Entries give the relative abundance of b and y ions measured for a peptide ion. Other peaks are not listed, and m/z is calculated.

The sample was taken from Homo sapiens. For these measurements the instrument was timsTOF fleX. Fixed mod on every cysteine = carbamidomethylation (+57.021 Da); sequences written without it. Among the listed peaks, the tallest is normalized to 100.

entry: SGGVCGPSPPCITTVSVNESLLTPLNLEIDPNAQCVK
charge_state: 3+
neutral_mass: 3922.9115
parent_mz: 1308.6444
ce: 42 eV
productMz: [406.212, 534.270, 605.308, 702.288, 805.914, 816.403, 856.438, 931.430, 1013.038, 1044.514, 1134.581, 1173.557, 1227.631, 1270.555, 1286.641, 1378.213, 1434.755, 1470.672, 1610.821, 1611.823, 1656.772]
I: [53, 65, 40, 44, 39, 100, 43, 75, 65, 15, 57, 31, 14, 27, 33, 41, 67, 43, 23, 45, 9]
assignment: ["y3", "y4", "y5", "b8", "y14++", "y7", "y15++", "y8", "y18++", "y9", "y20++", "y10", "y22++", "b13", "y11", "y25++", "y26++", "b15", "y14", "y29++", "b17"]

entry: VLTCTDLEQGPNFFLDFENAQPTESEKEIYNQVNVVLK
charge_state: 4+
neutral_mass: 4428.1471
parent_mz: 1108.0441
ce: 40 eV
productMz: [458.334, 690.313, 803.397, 913.547, 995.528, 1059.557, 1076.610, 1117.519, 1152.098, 1189.694, 1216.619, 1404.208, 1475.683]
I: [51, 86, 88, 56, 48, 47, 84, 50, 100, 10, 40, 53, 37]
assignment: ["y4", "b6", "b7", "y8", "y17++", "y18++", "y9", "b10", "y20++", "y10", "y21++", "y24++", "b13"]

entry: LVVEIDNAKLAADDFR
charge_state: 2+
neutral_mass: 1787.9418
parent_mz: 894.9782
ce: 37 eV
productMz: [552.241, 554.355, 623.278, 669.382, 694.315, 807.400, 982.557, 1095.641, 1166.678]
I: [52, 56, 53, 45, 77, 90, 71, 100, 20]
assignment: ["y4", "b5", "y5", "b6", "y6", "y7", "b9", "b10", "b11"]

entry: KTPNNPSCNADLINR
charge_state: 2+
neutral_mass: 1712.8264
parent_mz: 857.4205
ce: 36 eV
productMz: [230.150, 515.330, 652.341, 815.437, 899.404]
I: [37, 62, 88, 100, 93]
assignment: ["b2", "y4", "b6", "y7", "b8"]

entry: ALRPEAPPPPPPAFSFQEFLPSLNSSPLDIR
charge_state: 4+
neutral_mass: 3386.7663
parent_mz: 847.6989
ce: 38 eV
productMz: [416.737, 465.264, 567.325, 638.362, 763.412, 787.431, 832.468, 901.474, 1039.031, 1133.081, 1144.099, 1181.608, 1198.643]
I: [78, 53, 100, 57, 71, 22, 45, 58, 63, 80, 43, 43, 44]
assignment: ["b8++", "b9++", "b5", "b6", "b15++", "y7", "b8", "y8", "b19++", "y20++", "b21++", "y21++", "y11"]

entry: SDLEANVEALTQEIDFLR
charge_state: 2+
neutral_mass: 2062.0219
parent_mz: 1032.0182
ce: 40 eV
productMz: [288.203, 316.150, 435.271, 445.193, 516.230, 550.298, 630.273, 729.341, 858.384, 929.421, 1021.531, 1042.505, 1134.615, 1205.652, 1334.695, 1433.763]
I: [36, 66, 75, 100, 84, 47, 51, 91, 53, 25, 64, 60, 54, 47, 34, 10]
assignment: ["y2", "b3", "y3", "b4", "b5", "y4", "b6", "b7", "b8", "b9", "y8", "b10", "y9", "y10", "y11", "y12"]

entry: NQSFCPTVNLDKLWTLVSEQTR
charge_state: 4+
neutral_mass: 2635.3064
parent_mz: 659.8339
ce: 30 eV
productMz: [276.167, 404.225, 533.268, 620.300, 637.240, 680.883, 719.368, 738.396, 832.452, 851.960, 901.494, 933.500, 934.409, 1000.544, 1048.452]
I: [92, 76, 80, 100, 62, 81, 69, 90, 66, 98, 77, 70, 58, 100, 29]
assignment: ["y2", "y3", "y4", "y5", "b5", "y11++", "y6", "y12++", "y7", "y14++", "y15++", "y8", "b8", "y17++", "b9"]

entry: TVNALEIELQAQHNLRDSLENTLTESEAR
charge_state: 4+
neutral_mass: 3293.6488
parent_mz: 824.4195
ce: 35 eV
productMz: [246.156, 315.166, 375.199, 386.203, 499.287, 628.330, 732.844, 741.414, 1262.622]
I: [82, 100, 69, 69, 51, 42, 99, 28, 53]
assignment: ["y2", "b3", "y3", "b4", "b5", "b6", "y13++", "b7", "y11"]

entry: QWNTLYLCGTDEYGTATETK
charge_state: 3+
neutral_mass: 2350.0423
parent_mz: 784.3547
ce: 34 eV
productMz: [478.251, 549.288, 643.320, 650.336, 707.357, 806.383, 870.420, 919.467, 1079.498, 1114.490, 1215.538, 1272.559, 1432.590]
I: [74, 100, 90, 63, 62, 46, 65, 48, 70, 81, 33, 85, 38]
assignment: ["y4", "y5", "b5", "y6", "y7", "b6", "y8", "b7", "b8", "y10", "y11", "y12", "y13"]

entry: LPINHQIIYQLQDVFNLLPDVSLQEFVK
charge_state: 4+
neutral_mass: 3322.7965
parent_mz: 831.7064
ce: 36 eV
productMz: [465.282, 581.311, 650.351, 751.417, 763.435, 788.928, 850.467, 929.557, 949.535, 969.018, 1025.560, 1064.562, 1092.620, 1161.615]
I: [78, 46, 30, 83, 9, 63, 31, 63, 56, 65, 48, 31, 100, 69]
assignment: ["b8++", "y10++", "y5", "y13++", "y6", "b13++", "y7", "b8", "y8", "b16++", "b17++", "y9", "b9", "y10"]

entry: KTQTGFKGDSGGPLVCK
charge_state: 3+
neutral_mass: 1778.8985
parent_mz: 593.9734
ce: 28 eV
productMz: [406.212, 424.735, 459.256, 495.240, 559.287, 582.786, 616.349, 631.312, 663.346, 687.854, 711.856, 730.392, 737.388, 775.885, 817.404, 817.424, 826.409, 932.451, 989.472]
I: [47, 94, 45, 100, 56, 99, 39, 81, 46, 70, 55, 51, 81, 94, 88, 56, 64, 55, 23]
assignment: ["y3", "b8++", "b4", "y10++", "y11++", "b12++", "y5", "b13++", "b6", "b14++", "y14++", "y7", "b15++", "y15++", "b16++", "y8", "y16++", "y9", "y10"]

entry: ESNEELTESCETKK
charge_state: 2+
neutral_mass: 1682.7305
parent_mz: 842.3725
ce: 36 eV
productMz: [460.167, 505.298, 589.210, 665.329, 702.294, 752.361, 803.342, 881.403, 932.384, 982.451, 1095.535, 1224.578]
I: [17, 53, 55, 48, 36, 100, 49, 61, 50, 47, 58, 44]
assignment: ["b4", "y4", "b5", "y5", "b6", "y6", "b7", "y7", "b8", "y8", "y9", "y10"]

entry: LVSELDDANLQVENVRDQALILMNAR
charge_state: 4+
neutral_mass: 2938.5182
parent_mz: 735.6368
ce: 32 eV
productMz: [360.199, 491.239, 604.324, 700.396, 717.408, 821.938, 843.409, 871.473, 935.502, 957.452, 1084.584, 1347.692]
I: [41, 97, 65, 48, 18, 100, 17, 61, 39, 47, 35, 6]
assignment: ["y3", "y4", "y5", "y12++", "y6", "y14++", "b8", "y15++", "y16++", "b9", "y19++", "b24++"]